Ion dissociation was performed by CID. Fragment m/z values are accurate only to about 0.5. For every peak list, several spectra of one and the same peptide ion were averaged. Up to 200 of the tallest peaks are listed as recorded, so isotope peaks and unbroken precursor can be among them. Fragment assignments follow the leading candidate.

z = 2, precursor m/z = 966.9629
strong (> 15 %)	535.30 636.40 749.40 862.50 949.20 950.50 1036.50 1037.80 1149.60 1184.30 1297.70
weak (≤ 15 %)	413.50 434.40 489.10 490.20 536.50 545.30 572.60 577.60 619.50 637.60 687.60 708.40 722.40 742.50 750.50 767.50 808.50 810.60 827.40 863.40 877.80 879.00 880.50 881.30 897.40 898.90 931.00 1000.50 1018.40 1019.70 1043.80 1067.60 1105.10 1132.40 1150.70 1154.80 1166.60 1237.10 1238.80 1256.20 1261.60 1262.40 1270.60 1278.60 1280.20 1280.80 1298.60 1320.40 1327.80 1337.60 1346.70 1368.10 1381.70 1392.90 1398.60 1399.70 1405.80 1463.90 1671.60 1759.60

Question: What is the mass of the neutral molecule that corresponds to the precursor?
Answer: 1931.911 Da, where the mass equals 2 times (m/z − 1.00728).

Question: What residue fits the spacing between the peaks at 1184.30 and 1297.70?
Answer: A difference of 113.40 is observed; it matches leucine or isoleucine (L/I), residue mass 113.08.

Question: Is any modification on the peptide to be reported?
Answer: No modifications to list.

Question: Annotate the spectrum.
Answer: y4 (434.40), y5 +T (535.30), y6 +T (636.40), y7 +L (749.40), y8 +I (862.50), y9 +S (949.20), y10 +S (1036.50), y11 +L (1149.60), y12 +E (1278.60), y13 +N (1392.90), b7 (897.40), b10 +SSI (1184.30), b11 +L (1297.70), b12 +T (1398.60), y10-H2O (1018.40), y12-NH3 (1261.60), b7-NH3 (880.50), b10-H2O (1166.60), b12-NH3 (1381.70), y6 13C (637.60), y7 13C (750.50), y8 13C (863.40), y11 13C (1150.70), b11 13C (1298.60), b12 13C (1399.70)

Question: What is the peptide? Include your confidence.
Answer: FDDYNELSSILTTTSAR (prob. 99%)

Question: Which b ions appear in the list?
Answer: b7, b10, b11 and b12.

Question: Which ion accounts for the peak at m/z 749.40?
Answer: The peak at m/z 749.40 is the ion y7, which here means the last 7 residues (LTTTSAR), charge 1+.